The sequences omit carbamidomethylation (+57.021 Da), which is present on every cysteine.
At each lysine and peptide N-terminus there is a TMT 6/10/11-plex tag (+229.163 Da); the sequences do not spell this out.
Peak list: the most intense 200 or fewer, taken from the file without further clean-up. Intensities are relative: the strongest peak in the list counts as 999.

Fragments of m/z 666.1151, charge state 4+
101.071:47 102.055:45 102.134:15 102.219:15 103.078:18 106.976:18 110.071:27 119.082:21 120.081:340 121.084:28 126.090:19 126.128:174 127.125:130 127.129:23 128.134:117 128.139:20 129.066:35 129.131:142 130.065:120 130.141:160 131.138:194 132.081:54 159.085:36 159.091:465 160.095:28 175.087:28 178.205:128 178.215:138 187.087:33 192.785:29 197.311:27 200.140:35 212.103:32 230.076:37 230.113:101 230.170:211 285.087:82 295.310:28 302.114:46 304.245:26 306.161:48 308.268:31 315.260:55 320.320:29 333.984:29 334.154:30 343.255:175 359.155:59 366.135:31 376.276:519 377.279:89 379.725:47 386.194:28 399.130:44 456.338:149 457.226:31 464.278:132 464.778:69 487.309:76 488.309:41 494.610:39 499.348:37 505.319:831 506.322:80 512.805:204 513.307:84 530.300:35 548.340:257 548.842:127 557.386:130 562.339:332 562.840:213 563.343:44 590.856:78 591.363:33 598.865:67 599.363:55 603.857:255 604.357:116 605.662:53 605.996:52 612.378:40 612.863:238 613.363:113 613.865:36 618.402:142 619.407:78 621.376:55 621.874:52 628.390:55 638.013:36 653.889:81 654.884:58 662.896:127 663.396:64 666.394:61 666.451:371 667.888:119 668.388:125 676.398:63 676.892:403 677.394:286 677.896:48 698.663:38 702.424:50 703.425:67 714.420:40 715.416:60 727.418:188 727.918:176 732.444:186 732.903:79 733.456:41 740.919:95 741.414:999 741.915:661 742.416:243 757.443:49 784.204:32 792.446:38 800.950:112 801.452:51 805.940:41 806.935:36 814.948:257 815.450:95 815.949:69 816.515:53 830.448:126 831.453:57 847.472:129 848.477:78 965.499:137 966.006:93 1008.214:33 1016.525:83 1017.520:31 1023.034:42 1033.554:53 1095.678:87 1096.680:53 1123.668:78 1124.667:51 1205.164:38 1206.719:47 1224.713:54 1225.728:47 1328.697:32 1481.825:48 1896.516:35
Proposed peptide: LREQ[Deamidated]IGPVTQEFWDNLEK
Probability: 98%
Also possible: none
PTMs: deamidation on Q4; Molecular formula: C115[13C]8H191N27[15N]2O36; Monoisotopic mass: 2660.4216 Da; Intensity explained: 71%; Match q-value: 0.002; Protein: Apolipoprotein A-I (APOA1, A0ABI7YH13); Organism: Felis catus; Neutral mass: 2660.431 Da; Order not shown by the fragments: R2-Q4, I5-G6
Annotation:
101.071: Q immonium
102.055: E immonium
120.081: F immonium
121.084: F immonium isotope
126.128: reporter ion
127.125: reporter ion
127.129: reporter ion
128.134: reporter ion
128.139: reporter ion
129.131: reporter ion
130.141: reporter ion
131.138: reporter ion
159.091: W immonium
160.095: W immonium isotope
212.103: int. TQ-18
230.076: int. DN
230.113: int. TQ
230.170: whole tag
302.114: int. WD
306.161: int. FW-28
315.260: a1
334.154: int. FW
343.255: b1
359.155: int. TQE
376.276: y1
377.279: y1 isotope
464.278: b6^2
464.778: b6^2 isotope
487.309: y2-18
488.309: y2-18 isotope
505.319: y2
506.322: y2 isotope
512.805: b7^2
513.307: b7^2 isotope
562.339: b8^2
562.840: b8^2 isotope
563.343: b8^2 2nd isotope
603.857: b9-18^2
604.357: b9-18^2 isotope
612.863: b9^2
613.363: b9^2 isotope
613.865: b9^2 2nd isotope
618.402: y3
619.407: y3 isotope
667.888: b10-18^2
668.388: b10-18^2 isotope
676.892: b10^2
677.394: b10^2 isotope
677.896: b10^2 2nd isotope
715.416: y4-17
732.444: y4
732.903: b11-17^2
741.414: b11^2
741.915: b11^2 isotope
742.416: b11^2 2nd isotope
757.443: b4
805.940: b12-18^2
814.948: b12^2
815.450: b12^2 isotope
815.949: b12^2 2nd isotope
830.448: y5-17
831.453: y5-17 isotope
847.472: y5
848.477: y5 isotope
965.499: b14^2
966.006: b14^2 isotope
1016.525: y6-17
1017.520: y6-17 isotope
1033.554: y6
1095.678: a8
1096.680: a8 isotope
1123.668: b8
1124.667: b8 isotope
1224.713: b9
1481.825: b11

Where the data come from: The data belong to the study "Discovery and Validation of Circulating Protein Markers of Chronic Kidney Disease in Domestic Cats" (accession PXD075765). The sample derives from Felis catus. Proteolysis: trypsin. Analysis was carried out on Orbitrap Fusion Lumos.